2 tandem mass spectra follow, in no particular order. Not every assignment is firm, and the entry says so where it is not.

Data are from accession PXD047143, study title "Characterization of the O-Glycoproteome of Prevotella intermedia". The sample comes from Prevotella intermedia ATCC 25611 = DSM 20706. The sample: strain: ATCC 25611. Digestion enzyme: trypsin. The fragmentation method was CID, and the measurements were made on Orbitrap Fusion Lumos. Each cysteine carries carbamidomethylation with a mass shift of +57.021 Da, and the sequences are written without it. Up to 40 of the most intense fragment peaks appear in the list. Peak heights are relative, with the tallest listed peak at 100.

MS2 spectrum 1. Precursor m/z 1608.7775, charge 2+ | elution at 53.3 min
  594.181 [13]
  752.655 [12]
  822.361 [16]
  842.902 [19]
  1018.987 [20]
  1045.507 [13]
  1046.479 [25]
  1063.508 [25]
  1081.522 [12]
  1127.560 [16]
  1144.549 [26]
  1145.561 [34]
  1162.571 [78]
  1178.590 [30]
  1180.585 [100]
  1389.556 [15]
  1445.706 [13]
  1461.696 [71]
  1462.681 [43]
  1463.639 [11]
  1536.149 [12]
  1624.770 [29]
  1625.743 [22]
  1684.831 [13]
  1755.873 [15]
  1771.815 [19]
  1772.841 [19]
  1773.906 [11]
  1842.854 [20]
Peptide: QLVSSSYSGTAVPPAFYPADFINEGVDQTR (60%)
Fragment annotation:
  594.181 [13] (n/a)
  752.655 [12] (n/a)
  822.361 [16] (n/a)
  842.902 [19] (n/a)
  1018.987 [20] (y18^2)
  1045.507 [13] (n/a)
  1046.479 [25] (n/a)
  1063.508 [25] (b11-18)
  1081.522 [12] (b11)
  1127.560 [16] (n/a)
  1144.549 [26] (n/a)
  1145.561 [34] (y21-18^2)
  1162.571 [78] (b12-18)
  1178.590 [30] (y10)
  1180.585 [100] (b12)
  1389.556 [15] (n/a)
  1445.706 [13] (b15)
  1461.696 [71] (y13)
  1462.681 [43] (n/a)
  1463.639 [11] (n/a)
  1536.149 [12] (n/a)
  1624.770 [29] (y14)
  1625.743 [22] (n/a)
  1684.831 [13] (n/a)
  1755.873 [15] (b17)
  1771.815 [19] (y15)
  1772.841 [19] (n/a)
  1773.906 [11] (n/a)
  1842.854 [20] (y16)

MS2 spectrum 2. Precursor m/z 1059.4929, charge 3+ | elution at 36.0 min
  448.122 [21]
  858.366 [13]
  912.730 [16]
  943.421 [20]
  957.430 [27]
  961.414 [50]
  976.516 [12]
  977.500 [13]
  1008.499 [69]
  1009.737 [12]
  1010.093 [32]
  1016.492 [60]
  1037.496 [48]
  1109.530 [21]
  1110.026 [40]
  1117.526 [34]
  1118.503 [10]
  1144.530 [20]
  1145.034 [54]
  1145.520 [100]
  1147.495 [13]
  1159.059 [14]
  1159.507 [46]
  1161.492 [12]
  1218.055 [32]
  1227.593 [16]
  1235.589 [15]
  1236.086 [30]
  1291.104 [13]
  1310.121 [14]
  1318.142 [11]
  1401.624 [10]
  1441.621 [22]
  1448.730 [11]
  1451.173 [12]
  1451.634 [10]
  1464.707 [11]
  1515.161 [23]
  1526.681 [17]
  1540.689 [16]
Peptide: unassigned